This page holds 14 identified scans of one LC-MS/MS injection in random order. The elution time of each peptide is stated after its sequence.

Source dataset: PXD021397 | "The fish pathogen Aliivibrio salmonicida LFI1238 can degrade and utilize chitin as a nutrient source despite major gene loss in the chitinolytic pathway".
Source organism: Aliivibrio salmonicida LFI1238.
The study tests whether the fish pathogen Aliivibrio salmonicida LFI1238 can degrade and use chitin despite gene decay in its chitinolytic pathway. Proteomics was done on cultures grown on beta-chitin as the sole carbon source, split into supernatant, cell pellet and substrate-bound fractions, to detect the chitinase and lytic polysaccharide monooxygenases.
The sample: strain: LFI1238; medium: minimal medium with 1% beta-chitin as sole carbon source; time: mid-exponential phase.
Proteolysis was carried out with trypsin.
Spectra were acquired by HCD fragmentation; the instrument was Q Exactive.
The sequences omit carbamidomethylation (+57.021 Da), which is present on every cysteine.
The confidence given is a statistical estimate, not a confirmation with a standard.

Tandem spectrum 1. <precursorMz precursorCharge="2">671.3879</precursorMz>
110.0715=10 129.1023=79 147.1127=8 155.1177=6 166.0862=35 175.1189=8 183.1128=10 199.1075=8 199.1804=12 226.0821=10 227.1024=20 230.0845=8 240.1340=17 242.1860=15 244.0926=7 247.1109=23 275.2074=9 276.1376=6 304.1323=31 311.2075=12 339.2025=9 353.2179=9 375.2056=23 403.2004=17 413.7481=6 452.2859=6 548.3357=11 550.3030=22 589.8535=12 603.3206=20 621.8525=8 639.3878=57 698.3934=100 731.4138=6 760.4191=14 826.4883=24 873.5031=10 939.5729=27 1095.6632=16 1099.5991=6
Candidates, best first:
#1 VM(+15.99)GVLKPQIQGR (prob. 99%)
Assigned peaks:
175.1189: y1
183.1128: b2-CH4SO
240.1340: b3-CH4SO
247.1109: b2
276.1376: a3
304.1323: b3
339.2025: b4-CH4SO
375.2056: a4
403.2004: b4
413.7481: y7++
452.2859: b5-CH4SO
548.3357: y10++
589.8535: y11-CH4SO++
621.8525: y11++
639.3878: precursor-CH4SO++
698.3934: y6
826.4883: y7
939.5729: y8
1095.6632: y10
RT (min): 16.9

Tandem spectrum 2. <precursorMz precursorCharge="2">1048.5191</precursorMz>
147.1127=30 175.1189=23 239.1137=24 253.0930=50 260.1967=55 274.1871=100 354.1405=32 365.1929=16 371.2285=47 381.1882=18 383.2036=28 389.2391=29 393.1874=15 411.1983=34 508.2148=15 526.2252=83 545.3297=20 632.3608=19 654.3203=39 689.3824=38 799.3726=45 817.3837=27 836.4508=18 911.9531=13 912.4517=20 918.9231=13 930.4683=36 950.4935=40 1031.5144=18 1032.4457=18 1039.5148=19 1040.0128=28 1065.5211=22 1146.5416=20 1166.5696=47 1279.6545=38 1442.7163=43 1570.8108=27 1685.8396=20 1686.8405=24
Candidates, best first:
#1 ATTHDKYLTDNFGSGVELK (prob. 99%)
Assigned peaks:
147.1127: y1
239.1137: TH internal
253.0930: HD internal
260.1967: y2
354.1405: THD internal
371.2285: y3-H2O
381.1882: HDK internal
383.2036: a4
389.2391: y3
393.1874: b4-H2O
411.1983: b4
508.2148: b5-H2O
526.2252: b5
545.3297: y5
632.3608: y6
654.3203: b6
689.3824: y7
799.3726: b7-H2O
817.3837: b7
836.4508: y8
911.9531: y16++
912.4517: b8-H2O
918.9231: b17++
930.4683: b8
950.4935: y9
1031.5144: b9
1039.5148: precursor-H2O++
1040.0128: precursor-NH3++
1065.5211: y10
1146.5416: b10
1166.5696: y11
1279.6545: y12
1442.7163: y13
1570.8108: y14
1685.8396: y15
1686.8405: y15 isotope
RT (min): 24.5

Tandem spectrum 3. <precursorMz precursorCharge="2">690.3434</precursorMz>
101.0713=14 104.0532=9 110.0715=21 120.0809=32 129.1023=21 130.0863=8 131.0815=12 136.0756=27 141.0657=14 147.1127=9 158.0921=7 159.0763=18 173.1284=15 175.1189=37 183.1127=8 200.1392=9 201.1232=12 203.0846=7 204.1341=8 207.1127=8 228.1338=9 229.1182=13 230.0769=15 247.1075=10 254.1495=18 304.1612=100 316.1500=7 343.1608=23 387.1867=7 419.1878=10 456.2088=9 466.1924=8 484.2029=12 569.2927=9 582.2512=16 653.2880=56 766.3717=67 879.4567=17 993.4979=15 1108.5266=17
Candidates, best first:
#1 ASIDNLLAYDER (prob. 99%)
Assigned peaks:
131.0815: a2
136.0756: immonium Y
141.0657: b2-H2O
158.0921: y1-NH3
159.0763: b2
173.1284: SI-CO internal
175.1189: y1
183.1127: SI-H2O internal
200.1392: NL-CO internal
201.1232: SI internal
228.1338: NL internal
229.1182: ID internal
230.0769: DN internal
254.1495: b3-H2O
304.1612: y2
316.1500: SID internal
343.1608: IDN internal
387.1867: b4
419.1878: y3
484.2029: b5-NH3
582.2512: y4
653.2880: y5
766.3717: y6
879.4567: y7
993.4979: y8
1108.5266: y9
RT (min): 37.8

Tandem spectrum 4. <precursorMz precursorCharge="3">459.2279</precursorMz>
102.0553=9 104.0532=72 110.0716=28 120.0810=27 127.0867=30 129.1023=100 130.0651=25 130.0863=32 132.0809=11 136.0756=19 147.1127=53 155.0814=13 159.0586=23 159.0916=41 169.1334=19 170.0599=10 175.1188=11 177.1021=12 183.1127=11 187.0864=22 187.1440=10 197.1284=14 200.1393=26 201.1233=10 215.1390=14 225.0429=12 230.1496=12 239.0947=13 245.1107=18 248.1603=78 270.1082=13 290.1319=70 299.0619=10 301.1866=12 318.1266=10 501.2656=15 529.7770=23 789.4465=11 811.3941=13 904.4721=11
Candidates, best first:
#1 MWGPDGQLKDTK (prob. 98%)
Assigned peaks:
104.0532: immonium M
127.0867: GP-CO internal
129.1023: y1-H2O
130.0863: y1-NH3
147.1127: y1
155.0814: GP internal
159.0916: immonium W
230.1496: y2-H2O
248.1603: y2
270.1082: GPD internal
290.1319: a2
318.1266: b2
501.2656: y9++
529.7770: y10++
789.4465: y7
904.4721: y8
RT (min): 19.5

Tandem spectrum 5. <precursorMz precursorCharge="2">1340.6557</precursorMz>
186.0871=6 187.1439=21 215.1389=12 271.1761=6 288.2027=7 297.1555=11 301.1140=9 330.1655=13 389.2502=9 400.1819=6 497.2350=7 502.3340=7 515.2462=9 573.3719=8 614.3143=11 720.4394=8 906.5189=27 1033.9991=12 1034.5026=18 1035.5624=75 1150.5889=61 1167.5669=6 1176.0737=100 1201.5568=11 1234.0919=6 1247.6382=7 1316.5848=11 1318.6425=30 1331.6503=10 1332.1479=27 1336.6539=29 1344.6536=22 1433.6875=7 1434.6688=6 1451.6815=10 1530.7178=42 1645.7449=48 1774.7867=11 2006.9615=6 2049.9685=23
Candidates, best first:
#1 TIDANVPAQYRDADDEWFALTLR (prob. 99%)
Assigned peaks:
186.0871: AN internal
187.1439: a2
215.1389: b2
271.1761: y2-NH3
288.2027: y2
297.1555: PAQ internal
301.1140: DAN internal
330.1655: b3
389.2502: y3
400.1819: DANV internal
497.2350: b5-H2O
502.3340: y4
515.2462: b5
573.3719: y5
614.3143: b6
720.4394: y6
906.5189: y7
1033.9991: y17++
1034.5026: y17++ isotope
1035.5624: y8
1150.5889: y9
1167.5669: y20-NH3++
1176.0737: y20++
1318.6425: y11-H2O
1331.6503: precursor-H2O++
1332.1479: precursor-NH3++
1336.6539: y11
1344.6536: b12
1451.6815: y12
1530.7178: b14
1645.7449: b15
1774.7867: b16
2049.9685: y17-NH3
RT (min): 49.9

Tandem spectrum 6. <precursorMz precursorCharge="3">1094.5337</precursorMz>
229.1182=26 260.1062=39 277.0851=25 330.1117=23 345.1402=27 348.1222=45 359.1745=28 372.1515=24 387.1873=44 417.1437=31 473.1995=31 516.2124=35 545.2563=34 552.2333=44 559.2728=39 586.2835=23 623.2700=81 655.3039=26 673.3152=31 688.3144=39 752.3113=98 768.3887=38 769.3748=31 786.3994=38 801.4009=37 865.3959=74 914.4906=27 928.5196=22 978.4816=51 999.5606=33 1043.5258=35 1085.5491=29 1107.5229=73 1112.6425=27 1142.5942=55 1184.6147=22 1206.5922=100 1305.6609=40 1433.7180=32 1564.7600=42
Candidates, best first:
#1 SITNEQILDAVAEM(+15.99)SVMQVVELIEAM(+15.99)EEK (prob. 95%)
Assigned peaks:
229.1182: LD internal
260.1062: MQ internal
277.0851: EM(+15.99) internal
330.1117: AEM(+15.99)-H2O internal
345.1402: TNE internal
348.1222: AEM(+15.99) internal
359.1745: VMQ internal
372.1515: NEQ internal
387.1873: y3-H2O
473.1995: TNEQ internal
545.2563: b5
552.2333: y4
559.2728: y5-CH4SO
623.2700: y5
655.3039: b6-H2O
673.3152: b6
688.3144: y6-CH4SO
752.3113: y6
768.3887: b7-H2O
769.3748: b7-NH3
786.3994: b7
801.4009: y7-CH4SO
865.3959: y7
978.4816: y8
1043.5258: y9-CH4SO
1085.5491: b10
1107.5229: y9
1142.5942: y10-CH4SO
1184.6147: b11
1206.5922: y10
1305.6609: y11
1433.7180: y12
1564.7600: y13
RT (min): 78.2

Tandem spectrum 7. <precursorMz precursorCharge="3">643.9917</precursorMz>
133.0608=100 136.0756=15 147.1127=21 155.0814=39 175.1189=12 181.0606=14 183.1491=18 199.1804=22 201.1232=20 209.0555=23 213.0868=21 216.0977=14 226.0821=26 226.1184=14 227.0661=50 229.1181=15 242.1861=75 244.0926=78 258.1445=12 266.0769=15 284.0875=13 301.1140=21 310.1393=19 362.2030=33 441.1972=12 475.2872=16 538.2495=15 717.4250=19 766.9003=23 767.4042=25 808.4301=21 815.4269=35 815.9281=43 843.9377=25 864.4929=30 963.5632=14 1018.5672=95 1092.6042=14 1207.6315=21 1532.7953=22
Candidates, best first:
#1 DQGPPDLDEVFNKLSQK (prob. 99%)
Assigned peaks:
147.1127: y1
155.0814: GP internal
201.1232: LS internal
213.0868: PD internal
216.0977: a2
226.0821: b2-H2O
227.0661: b2-NH3
229.1181: DL internal
242.1861: KL internal
244.0926: b2
258.1445: y2-NH3
284.0875: b3-NH3
301.1140: b3
310.1393: PPD internal
362.2030: y3
441.1972: PDLD internal
475.2872: y4
538.2495: PPDLD internal
717.4250: y6
766.9003: y13++
767.4042: y13++ isotope
815.4269: y14++
815.9281: y14++ isotope
843.9377: y15++
864.4929: y7
963.5632: y8
1092.6042: y9
1207.6315: y10
1532.7953: y13
RT (min): 45.6

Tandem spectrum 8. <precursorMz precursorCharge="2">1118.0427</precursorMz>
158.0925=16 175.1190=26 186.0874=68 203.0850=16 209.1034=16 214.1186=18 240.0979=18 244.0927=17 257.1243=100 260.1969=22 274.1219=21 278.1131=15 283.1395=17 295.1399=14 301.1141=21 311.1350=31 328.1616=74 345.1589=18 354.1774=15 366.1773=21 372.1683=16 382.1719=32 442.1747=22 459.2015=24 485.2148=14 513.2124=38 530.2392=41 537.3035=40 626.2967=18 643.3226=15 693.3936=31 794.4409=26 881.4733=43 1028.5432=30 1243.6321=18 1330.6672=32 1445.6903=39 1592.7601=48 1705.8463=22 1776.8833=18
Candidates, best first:
#1 NAAAMALFDSSQFSTGVNYIK (prob. 99%)
Assigned peaks:
158.0925: a2
186.0874: b2
203.0850: AM internal
214.1186: VN internal
240.0979: b3-NH3
257.1243: b3
260.1969: y2
274.1219: AAM internal
278.1131: NY internal
311.1350: b4-NH3
328.1616: b4
345.1589: AAAM internal
442.1747: b5-NH3
459.2015: b5
513.2124: b6-NH3
530.2392: b6
537.3035: y4
626.2967: b7-NH3
643.3226: b7
693.3936: y6
794.4409: y7
881.4733: y8
1028.5432: y9
1243.6321: y11
1330.6672: y12
1445.6903: y13
1592.7601: y14
1705.8463: y15
1776.8833: y16
RT (min): 51.5

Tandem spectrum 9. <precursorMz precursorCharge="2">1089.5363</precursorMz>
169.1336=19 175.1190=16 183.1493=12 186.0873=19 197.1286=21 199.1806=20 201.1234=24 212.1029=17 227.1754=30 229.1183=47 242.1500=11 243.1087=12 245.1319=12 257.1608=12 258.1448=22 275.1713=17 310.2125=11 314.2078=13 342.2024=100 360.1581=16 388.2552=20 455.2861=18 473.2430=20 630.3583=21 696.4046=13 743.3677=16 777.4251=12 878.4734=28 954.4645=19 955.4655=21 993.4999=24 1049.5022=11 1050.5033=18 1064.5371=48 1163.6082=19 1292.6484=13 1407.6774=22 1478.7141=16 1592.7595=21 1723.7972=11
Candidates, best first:
#1 LDILMNADEVADTFNQLQK (prob. 90%)
Assigned peaks:
186.0873: NA internal
199.1806: IL-CO internal
201.1234: a2
227.1754: IL internal
229.1183: b2
242.1500: QL internal
243.1087: NQ internal
245.1319: LM internal
257.1608: y2-H2O
258.1448: y2-NH3
275.1713: y2
314.2078: a3
342.2024: b3
388.2552: y3
455.2861: b4
473.2430: DILM internal
630.3583: y5
777.4251: y6
878.4734: y7
993.4999: y8
1064.5371: y9
1163.6082: y10
1292.6484: y11
1407.6774: y12
1478.7141: y13
1592.7595: y14
1723.7972: y15
RT (min): 60.2

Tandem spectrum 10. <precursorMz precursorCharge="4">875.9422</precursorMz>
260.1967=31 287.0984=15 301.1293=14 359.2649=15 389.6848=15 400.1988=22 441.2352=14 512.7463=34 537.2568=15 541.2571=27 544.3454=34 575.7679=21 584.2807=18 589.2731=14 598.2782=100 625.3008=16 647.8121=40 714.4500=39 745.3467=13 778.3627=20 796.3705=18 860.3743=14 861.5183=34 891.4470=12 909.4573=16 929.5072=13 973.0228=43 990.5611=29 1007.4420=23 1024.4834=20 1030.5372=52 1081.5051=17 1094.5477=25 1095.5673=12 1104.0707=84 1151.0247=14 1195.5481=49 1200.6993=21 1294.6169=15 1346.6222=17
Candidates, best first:
#1 VHYHGTTIDGNVFDSSVERGEPIEFGLGQVIK (prob. 98%)
Assigned peaks:
260.1967: y2
287.0984: DGN internal
301.1293: HY internal
359.2649: y3
389.6848: b7-H2O++
400.1988: b3
512.7463: b9++
537.2568: b4
541.2571: b10++
544.3454: y5
589.2731: b11-H2O++
598.2782: b11++
647.8121: b12++
714.4500: y7
778.3627: b7-H2O
796.3705: b7
861.5183: y8
891.4470: b8-H2O
909.4573: b8
929.5072: y17++
973.0228: y18++
990.5611: y9
1024.4834: b9
1030.5372: y19++
1081.5051: b10
1095.5673: y20-NH3++
1104.0707: y20++
1151.0247: b21++
1195.5481: b11
1200.6993: y11
1294.6169: b12
RT (min): 41.5

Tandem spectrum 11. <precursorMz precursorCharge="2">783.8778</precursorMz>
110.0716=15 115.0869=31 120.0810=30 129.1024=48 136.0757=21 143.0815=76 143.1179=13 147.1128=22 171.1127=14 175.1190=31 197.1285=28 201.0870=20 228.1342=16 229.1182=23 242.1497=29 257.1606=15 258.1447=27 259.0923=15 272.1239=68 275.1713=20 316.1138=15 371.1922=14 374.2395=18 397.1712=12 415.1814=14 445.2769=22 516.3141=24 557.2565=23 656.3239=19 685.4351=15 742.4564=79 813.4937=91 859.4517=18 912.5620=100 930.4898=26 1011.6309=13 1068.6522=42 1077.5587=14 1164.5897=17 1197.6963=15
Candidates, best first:
#1 AAEMSFADEVAAVQK (prob. 99%)
Assigned peaks:
115.0869: a2
120.0810: immonium F
129.1024: y1-H2O
143.0815: b2
147.1128: y1
242.1497: VAA internal
257.1606: y2-H2O
258.1447: y2-NH3
272.1239: b3
275.1713: y2
316.1138: ADE internal
371.1922: EVAA internal
374.2395: y3
415.1814: ADEV internal
445.2769: y4
516.3141: y5
859.4517: y8
930.4898: y9
1077.5587: y10
1164.5897: y11
RT (min): 35.6

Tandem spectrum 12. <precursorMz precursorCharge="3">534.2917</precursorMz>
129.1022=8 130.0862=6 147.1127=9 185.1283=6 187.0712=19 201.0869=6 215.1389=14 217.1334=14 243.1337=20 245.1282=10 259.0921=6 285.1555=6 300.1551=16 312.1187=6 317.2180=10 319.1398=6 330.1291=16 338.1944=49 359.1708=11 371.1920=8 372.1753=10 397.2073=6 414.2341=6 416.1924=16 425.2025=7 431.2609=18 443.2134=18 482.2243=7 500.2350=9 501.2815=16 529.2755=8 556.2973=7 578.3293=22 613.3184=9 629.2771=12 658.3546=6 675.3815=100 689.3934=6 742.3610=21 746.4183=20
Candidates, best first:
#1 IEEALGELAPFNGLK (prob. 99%)
Assigned peaks:
129.1022: y1-H2O
130.0862: y1-NH3
147.1127: y1
185.1283: AL internal
187.0712: GE internal
201.0869: EA internal
215.1389: a2
217.1334: PF-CO internal
243.1337: b2
245.1282: PF internal
259.0921: EE internal
285.1555: NGL internal
300.1551: LGE internal
312.1187: EEA-H2O internal
317.2180: y3
319.1398: FNG internal
330.1291: EEA internal
338.1944: y6++
359.1708: PFN internal
371.1920: EALG internal
372.1753: b3
414.2341: y4-NH3
416.1924: PFNG internal
425.2025: b4-H2O
431.2609: y4
443.2134: b4
529.2755: PFNGL internal
556.2973: b5
578.3293: y5
613.3184: b6
658.3546: y6-NH3
675.3815: y6
742.3610: b7
746.4183: y7
RT (min): 47.3

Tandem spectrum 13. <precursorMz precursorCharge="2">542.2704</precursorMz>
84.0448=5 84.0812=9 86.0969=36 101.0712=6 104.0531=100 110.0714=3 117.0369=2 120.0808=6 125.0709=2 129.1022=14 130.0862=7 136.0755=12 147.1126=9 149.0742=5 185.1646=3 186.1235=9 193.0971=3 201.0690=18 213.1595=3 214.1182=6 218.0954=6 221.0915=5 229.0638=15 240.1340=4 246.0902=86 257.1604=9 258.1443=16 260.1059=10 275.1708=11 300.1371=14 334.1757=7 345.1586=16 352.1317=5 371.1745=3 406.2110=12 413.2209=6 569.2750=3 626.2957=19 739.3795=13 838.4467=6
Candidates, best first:
#1 MNVLGYMQK (prob. 99%)
Assigned peaks:
84.0448: immonium Q-NH3
84.0812: immonium K-NH3
86.0969: immonium L/I
101.0712: immonium Q
104.0531: immonium M
129.1022: y1-H2O
130.0862: y1-NH3
136.0755: immonium Y
147.1126: y1
185.1646: VL-CO internal
186.1235: NV-CO internal
193.0971: GY-CO internal
213.1595: VL internal
214.1182: NV internal
218.0954: a2
221.0915: GY internal
229.0638: b2-NH3
246.0902: b2
257.1604: y2-H2O
258.1443: y2-NH3
260.1059: MQ internal
275.1708: y2
334.1757: LGY internal
345.1586: b3
352.1317: GYM internal
406.2110: y3
569.2750: y4
626.2957: y5
739.3795: y6
838.4467: y7
RT (min): 30.3

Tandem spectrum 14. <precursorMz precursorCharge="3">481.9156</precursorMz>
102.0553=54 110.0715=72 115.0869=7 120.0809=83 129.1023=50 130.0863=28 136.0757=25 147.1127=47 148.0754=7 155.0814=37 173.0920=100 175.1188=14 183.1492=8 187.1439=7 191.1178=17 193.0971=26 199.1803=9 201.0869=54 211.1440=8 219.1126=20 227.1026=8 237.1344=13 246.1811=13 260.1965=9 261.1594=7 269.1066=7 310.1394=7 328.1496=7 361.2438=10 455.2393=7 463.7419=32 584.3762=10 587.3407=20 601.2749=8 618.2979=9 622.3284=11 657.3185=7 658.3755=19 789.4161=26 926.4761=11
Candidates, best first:
#1 AEAFVHMAPETLK (prob. 99%)
Assigned peaks:
102.0553: immonium E
110.0715: immonium H
120.0809: immonium F
129.1023: y1-H2O
130.0863: y1-NH3
147.1127: y1
173.0920: a2
191.1178: AF-CO internal
201.0869: b2
219.1126: AF internal
227.1026: PE internal
237.1344: y4-NH3++
260.1965: y2
269.1066: HM internal
310.1394: PET-H2O internal
328.1496: PET internal
361.2438: y3
455.2393: AFVH internal
463.7419: y8++
587.3407: y5
622.3284: y11++
658.3755: y6
789.4161: y7
926.4761: y8
RT (min): 24.6